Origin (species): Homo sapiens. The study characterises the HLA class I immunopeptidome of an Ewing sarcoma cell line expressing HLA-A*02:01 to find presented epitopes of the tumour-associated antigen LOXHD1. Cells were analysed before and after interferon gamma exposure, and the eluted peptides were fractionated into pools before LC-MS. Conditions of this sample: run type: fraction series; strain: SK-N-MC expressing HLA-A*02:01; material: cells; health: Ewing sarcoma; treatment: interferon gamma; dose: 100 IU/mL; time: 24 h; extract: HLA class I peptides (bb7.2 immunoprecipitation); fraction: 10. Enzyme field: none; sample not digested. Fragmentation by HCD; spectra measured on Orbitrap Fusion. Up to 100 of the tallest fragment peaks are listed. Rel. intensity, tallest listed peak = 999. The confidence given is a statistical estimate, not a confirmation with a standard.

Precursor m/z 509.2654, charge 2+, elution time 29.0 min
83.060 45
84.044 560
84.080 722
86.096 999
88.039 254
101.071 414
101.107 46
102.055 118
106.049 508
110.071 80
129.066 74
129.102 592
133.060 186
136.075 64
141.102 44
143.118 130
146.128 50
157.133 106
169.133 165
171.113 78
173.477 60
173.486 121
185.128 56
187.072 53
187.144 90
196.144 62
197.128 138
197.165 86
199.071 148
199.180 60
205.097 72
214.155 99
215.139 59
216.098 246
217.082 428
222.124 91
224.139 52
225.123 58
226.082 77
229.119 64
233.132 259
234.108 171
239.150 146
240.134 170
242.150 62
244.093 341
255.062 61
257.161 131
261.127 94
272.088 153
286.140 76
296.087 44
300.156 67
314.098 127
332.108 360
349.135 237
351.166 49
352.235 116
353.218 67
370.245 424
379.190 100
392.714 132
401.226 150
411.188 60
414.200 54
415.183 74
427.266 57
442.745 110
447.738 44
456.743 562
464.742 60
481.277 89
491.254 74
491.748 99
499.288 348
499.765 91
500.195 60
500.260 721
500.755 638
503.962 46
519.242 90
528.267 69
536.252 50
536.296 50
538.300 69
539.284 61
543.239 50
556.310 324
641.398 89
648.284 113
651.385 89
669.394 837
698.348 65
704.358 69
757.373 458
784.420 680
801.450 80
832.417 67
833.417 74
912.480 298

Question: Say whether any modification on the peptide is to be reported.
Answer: No reportable modification.

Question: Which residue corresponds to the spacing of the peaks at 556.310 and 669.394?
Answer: A residue mass of 113.084, that of leucine or isoleucine (L/I), matches the observed gap of 113.084.

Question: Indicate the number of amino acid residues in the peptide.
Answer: It contains 9 residues.

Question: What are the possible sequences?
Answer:
* KQIEGLDQS (99%)

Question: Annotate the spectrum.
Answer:
86.096 → imm. L/I
669.394 → b6
84.080 → imm. K-NH3
500.260 → precursor-H2O(2+)
784.420 → b7
500.755 → precursor-NH3(2+)
456.743 → b8(2+)
84.044 → imm. E-H2O
106.049 → y1
217.082 → y2-NH3
370.245 → b3
101.071 → imm. Q
332.108 → y3-NH3
499.288 → b4
244.093 → internal-DQ
556.310 → b5
912.480 → b8
88.039 → y1-H2O
216.098 → y2-H2O
349.135 → y3
234.108 → y2
240.134 → b2-NH3
239.150 → b2-H2O
392.714 → b7(2+)
257.161 → b2
143.118 → internal-GL-CO
102.055 → imm. E
352.235 → b3-H2O
648.284 → y6
214.155 → internal-QI-CO
519.242 → y5
651.385 → b6-H2O
641.398 → a6
481.277 → b4-H2O
171.113 → internal-GL
286.140 → internal-GLD
415.183 → internal-EGLD
538.300 → b5-H2O
300.156 → internal-IEG
353.218 → b3-NH3
229.119 → internal-LD
242.150 → internal-QI
539.284 → b5-NH3
414.200 → internal-GLDQ
187.072 → internal-EG
101.107 → a1
447.738 → b8-H2O(2+)

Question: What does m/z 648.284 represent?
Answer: Peak m/z 648.284 -> y6: the last 6 residues (EGLDQS), charge 1+.